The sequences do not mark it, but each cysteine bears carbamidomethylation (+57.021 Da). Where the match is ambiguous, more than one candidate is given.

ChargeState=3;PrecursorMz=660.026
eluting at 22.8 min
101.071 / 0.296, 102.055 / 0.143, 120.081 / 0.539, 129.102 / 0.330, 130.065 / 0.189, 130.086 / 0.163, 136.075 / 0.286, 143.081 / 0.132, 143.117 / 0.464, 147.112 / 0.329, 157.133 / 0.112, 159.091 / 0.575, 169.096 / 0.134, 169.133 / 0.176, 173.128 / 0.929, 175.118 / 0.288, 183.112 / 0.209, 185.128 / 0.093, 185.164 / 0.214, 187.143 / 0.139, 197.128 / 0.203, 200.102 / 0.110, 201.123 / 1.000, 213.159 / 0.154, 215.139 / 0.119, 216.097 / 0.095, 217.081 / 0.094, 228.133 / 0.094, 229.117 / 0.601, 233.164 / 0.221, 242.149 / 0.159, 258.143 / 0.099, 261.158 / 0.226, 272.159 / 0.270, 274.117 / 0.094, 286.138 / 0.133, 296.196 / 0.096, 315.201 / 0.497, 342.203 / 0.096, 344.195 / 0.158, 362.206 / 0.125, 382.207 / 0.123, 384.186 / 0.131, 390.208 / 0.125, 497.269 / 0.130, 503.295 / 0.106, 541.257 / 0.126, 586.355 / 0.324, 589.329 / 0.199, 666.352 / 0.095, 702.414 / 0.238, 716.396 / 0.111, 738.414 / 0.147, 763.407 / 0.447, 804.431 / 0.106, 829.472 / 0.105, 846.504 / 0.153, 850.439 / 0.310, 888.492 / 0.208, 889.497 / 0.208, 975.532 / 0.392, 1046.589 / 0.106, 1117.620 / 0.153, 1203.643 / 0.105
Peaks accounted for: [(175.118, "y1"), (390.208, "y3"), (503.295, "y4"), (666.352, "y5"), (763.407, "y6"), (382.207, "y6++"), (850.439, "y7"), (261.158, "b2"), (362.206, "b3"), (344.195, "b3-H2O"), (233.164, "a2"), (541.257, "int(PVSEQ)"), (101.071, "Q immonium"), (102.055, "E immonium"), (120.081, "F immonium"), (136.075, "Y immonium")]
Leading candidate: IFTLPVSEQISPYISQR
Estimated probability: 99%
Mods: none | Chemical formula: C91H144N22O27 | Matched intensity: 25% | Bond coverage: 8 of 16 | Observed mass: 1977.056 Da
Probably mixed in: IDLSWLNQTVK/2 at m/z 658.86, with y1 147.112, b2 229.117, b3 342.203, y5 589.329, y6 702.414, y7 888.492

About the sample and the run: Proteolytic enzyme: trypsin. The peptide ions were fragmented by HCD; the mass spectrometer was Q Exactive HF.